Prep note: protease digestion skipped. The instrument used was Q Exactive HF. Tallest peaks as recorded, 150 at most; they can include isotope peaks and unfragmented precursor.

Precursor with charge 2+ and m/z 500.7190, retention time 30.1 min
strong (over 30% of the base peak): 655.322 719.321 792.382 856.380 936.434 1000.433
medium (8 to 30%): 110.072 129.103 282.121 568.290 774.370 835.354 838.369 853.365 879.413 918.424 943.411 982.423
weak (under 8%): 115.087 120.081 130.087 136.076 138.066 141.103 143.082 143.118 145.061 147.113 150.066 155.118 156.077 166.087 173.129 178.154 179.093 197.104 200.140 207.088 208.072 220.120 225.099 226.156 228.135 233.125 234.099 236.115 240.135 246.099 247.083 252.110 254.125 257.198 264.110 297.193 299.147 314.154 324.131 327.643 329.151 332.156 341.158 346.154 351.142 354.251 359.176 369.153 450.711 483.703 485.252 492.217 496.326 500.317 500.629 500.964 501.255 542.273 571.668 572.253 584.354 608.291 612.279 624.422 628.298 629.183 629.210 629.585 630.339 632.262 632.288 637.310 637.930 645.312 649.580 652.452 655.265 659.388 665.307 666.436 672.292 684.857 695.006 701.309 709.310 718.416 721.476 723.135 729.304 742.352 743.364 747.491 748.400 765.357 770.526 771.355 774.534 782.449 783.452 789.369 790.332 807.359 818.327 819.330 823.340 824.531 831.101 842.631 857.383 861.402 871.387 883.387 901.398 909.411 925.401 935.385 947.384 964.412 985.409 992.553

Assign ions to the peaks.
y1	166.087
y2	329.151
y3	485.252
y4	632.288
y5	719.321
y6	856.380
y7	943.411
b2	145.061
b3	282.121
b4	369.153
b6	672.292
b7	835.354
y4-CH4SO	568.290
y5-CH4SO	655.322
y5-H2O	701.309
y6-CH4SO	792.382
y6-H2O	838.369
y7-CH4SO	879.413
y7-H2O	925.401
b3-H2O	264.110
b4-H2O	351.142
b6-CH4SO	608.291
b6-NH3	655.265
b6-H2O++	327.643
b7-CH4SO	771.355
b7-NH3	818.327
a3	254.125
a4	341.158
a7	807.359
parent	1000.433
H immonium	110.072
F immonium	120.081
Y immonium	136.076
b7-NH3 iso1	819.330
y6 iso1	857.383

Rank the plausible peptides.
GSHSM[Oxidation]RYF
Probability correct: 99%
Runners-up: none close

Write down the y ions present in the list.
y1, y2, y3, y4, y5, y6 and y7.

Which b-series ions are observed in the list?
b2, b3, b4, b6 and b7.

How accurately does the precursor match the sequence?
The deviation from the calculated m/z of 500.7189 is +0.2 ppm.

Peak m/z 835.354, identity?
mz=835.354; ion=b7; description=the first 7 residues (GSHSMRY), charge 1+